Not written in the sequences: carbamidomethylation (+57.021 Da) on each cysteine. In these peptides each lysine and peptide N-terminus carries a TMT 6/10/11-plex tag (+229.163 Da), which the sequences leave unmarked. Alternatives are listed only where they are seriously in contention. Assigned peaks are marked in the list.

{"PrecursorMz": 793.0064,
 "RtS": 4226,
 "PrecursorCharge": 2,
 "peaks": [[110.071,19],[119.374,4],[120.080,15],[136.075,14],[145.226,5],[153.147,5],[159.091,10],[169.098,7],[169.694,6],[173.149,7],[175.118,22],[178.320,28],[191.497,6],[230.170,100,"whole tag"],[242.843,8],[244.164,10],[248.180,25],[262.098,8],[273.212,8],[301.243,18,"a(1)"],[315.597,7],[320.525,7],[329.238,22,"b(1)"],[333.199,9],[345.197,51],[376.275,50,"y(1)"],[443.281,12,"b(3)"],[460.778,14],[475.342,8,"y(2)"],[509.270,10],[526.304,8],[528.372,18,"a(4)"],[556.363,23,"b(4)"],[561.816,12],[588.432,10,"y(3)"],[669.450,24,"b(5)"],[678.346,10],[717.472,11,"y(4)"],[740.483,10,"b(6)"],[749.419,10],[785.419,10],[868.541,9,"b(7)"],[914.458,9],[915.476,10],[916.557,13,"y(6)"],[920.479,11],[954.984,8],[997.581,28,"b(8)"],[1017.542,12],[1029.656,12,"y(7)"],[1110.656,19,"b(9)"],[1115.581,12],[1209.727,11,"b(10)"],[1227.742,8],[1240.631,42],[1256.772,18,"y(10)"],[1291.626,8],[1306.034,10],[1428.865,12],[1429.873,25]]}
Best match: VGGILAQEIVK
Confidence: 99%
Alternative assignments: -
Modifications: only the fixed ones
Theoretical neutral mass: 1584.0016 Da
Error: -2.1 ppm
Matched intensity: 44%
Backbone bonds with an ion: 9 of 10
Protein: SUMO-activating enzyme subunit 1 (SAE1, Q9UBE0)
Protein's organism: Homo sapiens
Order not shown by the fragments: none

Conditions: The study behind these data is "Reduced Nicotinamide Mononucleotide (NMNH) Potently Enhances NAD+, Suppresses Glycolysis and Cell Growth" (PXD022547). The origin of the sample is Homo sapiens. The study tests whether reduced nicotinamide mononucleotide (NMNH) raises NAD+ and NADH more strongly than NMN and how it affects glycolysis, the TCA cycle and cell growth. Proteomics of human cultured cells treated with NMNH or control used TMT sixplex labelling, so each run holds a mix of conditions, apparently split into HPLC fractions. Conditions of this sample: material: cultured cells. The sample was digested using trypsin. Tandem mass spectra were obtained on Orbitrap Fusion Lumos by means of HCD fragmentation.